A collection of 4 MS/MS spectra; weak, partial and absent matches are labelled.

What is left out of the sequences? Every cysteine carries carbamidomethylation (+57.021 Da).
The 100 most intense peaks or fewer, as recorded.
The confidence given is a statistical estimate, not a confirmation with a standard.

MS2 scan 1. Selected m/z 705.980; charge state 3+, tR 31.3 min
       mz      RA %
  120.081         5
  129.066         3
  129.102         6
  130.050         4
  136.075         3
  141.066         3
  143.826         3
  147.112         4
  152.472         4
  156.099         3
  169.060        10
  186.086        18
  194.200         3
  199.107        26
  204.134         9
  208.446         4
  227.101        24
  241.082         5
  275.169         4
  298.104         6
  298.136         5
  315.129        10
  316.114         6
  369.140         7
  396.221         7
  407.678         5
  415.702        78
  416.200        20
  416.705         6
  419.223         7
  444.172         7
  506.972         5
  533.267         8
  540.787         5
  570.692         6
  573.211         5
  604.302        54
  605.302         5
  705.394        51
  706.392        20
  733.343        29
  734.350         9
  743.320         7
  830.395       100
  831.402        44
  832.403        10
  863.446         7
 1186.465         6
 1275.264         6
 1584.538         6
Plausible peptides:
1. GQEADLEAGGEEVPEANGSAGK isolated at M+1: strong
Chemical formula: C85H135N25O38 | Share of listed intensity explained: 76% | Species: Homo sapiens | Precursor neutral mass: 2114.918 Da (M+1 peak)
Matched peaks: 147.11 -> y1+, 204.13 -> y2+, 275.17 -> y3+, 419.22 -> y5+, 533.27 -> y6+, 604.30 -> y7+, 733.34 -> y8+, 830.40 -> y9+, 415.70 -> y9++, 186.09 -> b2+, 315.13 -> b3+, 743.32 -> b7+, 129.10 -> y1-H2O+, 169.06 -> b2-NH3+, 298.10 -> b3-NH3+, 369.14 -> b4-NH3+, 129.07 -> int AG, 199.11 -> int PE-CO, 227.10 -> int PE, 298.14 -> int PEA, 316.11 -> int EAD, 444.17 -> int QEAD, 416.20 -> y9++ isotope, 416.71 -> y9++ 2nd isotope, 605.30 -> y7+ isotope, 734.35 -> y8+ isotope, 831.40 -> y9+ isotope, 832.40 -> y9+ 2nd isotope

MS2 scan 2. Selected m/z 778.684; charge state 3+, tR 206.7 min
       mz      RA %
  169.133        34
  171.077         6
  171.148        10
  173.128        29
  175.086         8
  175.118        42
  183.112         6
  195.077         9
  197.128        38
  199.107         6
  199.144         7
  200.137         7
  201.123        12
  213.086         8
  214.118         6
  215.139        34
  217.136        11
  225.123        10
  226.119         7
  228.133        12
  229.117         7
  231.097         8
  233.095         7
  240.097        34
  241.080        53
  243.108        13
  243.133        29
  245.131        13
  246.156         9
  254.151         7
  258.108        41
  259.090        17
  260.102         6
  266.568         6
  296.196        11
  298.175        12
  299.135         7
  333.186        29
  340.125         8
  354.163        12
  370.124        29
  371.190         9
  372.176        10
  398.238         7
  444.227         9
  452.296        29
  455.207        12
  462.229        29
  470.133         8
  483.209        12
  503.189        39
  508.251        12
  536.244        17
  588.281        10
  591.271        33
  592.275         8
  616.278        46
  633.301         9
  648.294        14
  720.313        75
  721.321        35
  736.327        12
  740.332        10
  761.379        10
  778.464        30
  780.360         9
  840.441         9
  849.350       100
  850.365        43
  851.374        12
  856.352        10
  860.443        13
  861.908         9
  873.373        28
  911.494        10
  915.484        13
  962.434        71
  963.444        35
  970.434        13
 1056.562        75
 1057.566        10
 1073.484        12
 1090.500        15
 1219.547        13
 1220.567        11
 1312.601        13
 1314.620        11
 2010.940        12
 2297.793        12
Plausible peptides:
1. MQQN[+0.9840]IQELEEQLEEEESAR: weak
2. MQQ[+0.9840]NIQELEEQLEEEESAR: very weak
3. MQ[+0.9840]QNIQELEEQLEEEESAR: very weak
Same sequence; the site is what is uncertain.
Species: Homo sapiens | Precursor neutral mass: 2333.030 Da
Matched peaks, taking the likeliest candidate: 175.12 -> y1+, 246.16 -> y2+, 333.19 -> y3+, 462.23 -> y4+, 591.27 -> y5+, 720.31 -> y6+, 849.35 -> y7+, 962.43 -> y8+, 1090.50 -> y9+, 1219.55 -> y10+, 260.10 -> b2+, 503.19 -> b4+, 616.28 -> b5+, 873.37 -> b7+, 444.23 -> y4-H2O+, 1073.48 -> y9-NH3+, 856.35 -> b7-NH3+, 588.28 -> a5+, 354.16 -> int ELE-H2O, 371.19 -> int IQE, 372.18 -> int ELE, 592.28 -> y5+ isotope, 721.32 -> y6+ isotope, 963.44 -> y8+ isotope

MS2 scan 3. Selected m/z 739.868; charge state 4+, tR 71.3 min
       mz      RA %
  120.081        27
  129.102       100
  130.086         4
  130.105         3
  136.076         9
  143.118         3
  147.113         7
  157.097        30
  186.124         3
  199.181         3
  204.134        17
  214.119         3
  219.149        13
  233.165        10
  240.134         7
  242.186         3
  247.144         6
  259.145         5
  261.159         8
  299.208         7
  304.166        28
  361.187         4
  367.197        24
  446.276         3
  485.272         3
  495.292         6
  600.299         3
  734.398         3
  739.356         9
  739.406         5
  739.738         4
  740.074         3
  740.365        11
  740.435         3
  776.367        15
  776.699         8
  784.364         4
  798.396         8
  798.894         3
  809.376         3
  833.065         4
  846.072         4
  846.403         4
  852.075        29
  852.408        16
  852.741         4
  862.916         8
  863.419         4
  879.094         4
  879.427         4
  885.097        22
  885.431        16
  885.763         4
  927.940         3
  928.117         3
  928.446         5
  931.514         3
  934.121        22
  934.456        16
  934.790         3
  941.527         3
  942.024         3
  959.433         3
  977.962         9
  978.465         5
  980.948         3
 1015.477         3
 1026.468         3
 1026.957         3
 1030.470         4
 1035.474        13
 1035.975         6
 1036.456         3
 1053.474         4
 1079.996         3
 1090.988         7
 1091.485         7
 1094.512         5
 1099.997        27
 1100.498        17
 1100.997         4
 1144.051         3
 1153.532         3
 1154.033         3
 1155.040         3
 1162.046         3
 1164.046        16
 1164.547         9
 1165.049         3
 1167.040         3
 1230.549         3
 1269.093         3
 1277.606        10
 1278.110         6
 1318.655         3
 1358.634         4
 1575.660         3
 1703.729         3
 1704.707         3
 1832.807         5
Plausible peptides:
1. [+43.0058]-IFVGGIKEDTEEYNLRDYFEKYGK: very strong
Chemical formula: C135H198N32O43 | Share of listed intensity explained: 76% | Species: Homo sapiens | Precursor neutral mass: 2955.443 Da
Matched peaks: 147.11 -> y1+, 204.13 -> y2+, 367.20 -> y3+, 495.29 -> y4+, 798.40 -> y12++, 862.92 -> y13++, 977.96 -> y15++, 1035.47 -> y16++, 1100.00 -> y17++, 1164.05 -> y18++, 776.37 -> y18+++, 833.07 -> y20+++, 1277.61 -> y21++, 852.08 -> y21+++, 885.10 -> y22+++, 934.12 -> y23+++, 157.10 -> b1+, 304.17 -> b2+, 130.09 -> y1-NH3+, 186.12 -> y2-H2O+, 1026.47 -> y16-H2O++, 1026.96 -> y16-NH3++, 1090.99 -> y17-H2O++, 1269.09 -> y21-NH3++, 129.10 -> a1+, 214.12 -> int VGG, 219.15 -> int FV-CO, 242.19 -> int IK, 247.14 -> int FV, 299.21 -> int GIK, 361.19 -> int FVGG, 120.08 -> Imm-F, 136.08 -> Imm-Y, 130.11 -> a1+ isotope, 776.70 -> y18+++ isotope, 798.89 -> y12++ isotope, 852.41 -> y21+++ isotope, 852.74 -> y21+++ 2nd isotope, 863.42 -> y13++ isotope, 885.43 -> y22+++ isotope, 885.76 -> y22+++ 2nd isotope, 934.46 -> y23+++ isotope, 934.79 -> y23+++ 2nd isotope, 978.47 -> y15++ isotope, 1035.98 -> y16++ isotope, 1091.49 -> y17-H2O++ isotope, 1100.50 -> y17++ isotope, 1101.00 -> y17++ 2nd isotope, 1164.55 -> y18++ isotope, 1165.05 -> y18++ 2nd isotope, 1278.11 -> y21++ isotope

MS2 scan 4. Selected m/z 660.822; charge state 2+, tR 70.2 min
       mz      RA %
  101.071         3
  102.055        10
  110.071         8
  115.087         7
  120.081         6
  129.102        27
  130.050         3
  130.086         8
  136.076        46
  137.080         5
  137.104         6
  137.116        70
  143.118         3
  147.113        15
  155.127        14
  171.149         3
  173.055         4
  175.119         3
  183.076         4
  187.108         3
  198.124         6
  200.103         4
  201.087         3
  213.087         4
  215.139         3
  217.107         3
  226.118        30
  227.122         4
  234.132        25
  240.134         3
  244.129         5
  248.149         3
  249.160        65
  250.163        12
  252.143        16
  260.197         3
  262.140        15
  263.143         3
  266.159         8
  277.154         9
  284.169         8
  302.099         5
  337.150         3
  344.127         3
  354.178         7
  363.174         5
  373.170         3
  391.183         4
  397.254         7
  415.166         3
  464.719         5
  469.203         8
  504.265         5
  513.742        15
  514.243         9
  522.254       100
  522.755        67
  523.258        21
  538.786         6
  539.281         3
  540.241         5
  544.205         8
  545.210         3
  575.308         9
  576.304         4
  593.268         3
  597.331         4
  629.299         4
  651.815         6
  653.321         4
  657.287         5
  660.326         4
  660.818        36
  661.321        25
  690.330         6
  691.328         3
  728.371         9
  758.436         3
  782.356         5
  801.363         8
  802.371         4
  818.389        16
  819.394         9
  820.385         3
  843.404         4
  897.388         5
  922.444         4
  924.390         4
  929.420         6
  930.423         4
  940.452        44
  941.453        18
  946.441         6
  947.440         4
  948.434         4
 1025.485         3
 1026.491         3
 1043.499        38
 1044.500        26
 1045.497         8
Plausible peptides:
1. YIPQQDALEDK isolated at M+1: strong
Chemical formula: C58H90N14O21 | Share of listed intensity explained: 60% | Species: Homo sapiens | Precursor neutral mass: 1319.629 Da (M+1 peak)
Matched peaks: 147.11 -> y1+, 262.14 -> y2+, 391.18 -> y3+, 504.27 -> y4+, 575.31 -> y5+, 690.33 -> y6+, 818.39 -> y7+, 946.44 -> y8+, 1043.50 -> y9+, 522.25 -> y9++, 277.15 -> b2+, 129.10 -> y1-H2O+, 130.09 -> y1-NH3+, 244.13 -> y2-H2O+, 373.17 -> y3-H2O+, 801.36 -> y7-NH3+, 929.42 -> y8-NH3+, 464.72 -> y8-H2O++, 1025.49 -> y9-H2O+, 513.74 -> y9-NH3++, 249.16 -> a2+, 651.82 -> prec-NH3++, 660.33 -> prec++, 198.12 -> int PQ-CO, 226.12 -> int PQ, 354.18 -> int PQQ, 469.20 -> int PQQD, 540.24 -> int PQQDA, 653.32 -> int PQQDAL, 101.07 -> Imm-Q, 102.06 -> Imm-E, 136.08 -> Imm-Y, 137.08 -> Imm-Y isotope, 227.12 -> int PQ isotope, 250.16 -> a2+ isotope, 263.14 -> y2+ isotope, 514.24 -> y9-NH3++ isotope, 522.76 -> y9++ isotope, 523.26 -> y9++ 2nd isotope, 691.33 -> y6+ isotope, 802.37 -> y7-NH3+ isotope, 819.39 -> y7+ isotope, 930.42 -> y8-NH3+ isotope, 947.44 -> y8+ isotope, 1026.49 -> y9-H2O+ isotope, 1044.50 -> y9+ isotope, 1045.50 -> y9+ 2nd isotope

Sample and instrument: Biological source: Homo sapiens. Digestion: trypsin. Method used for fragmentation: HCD.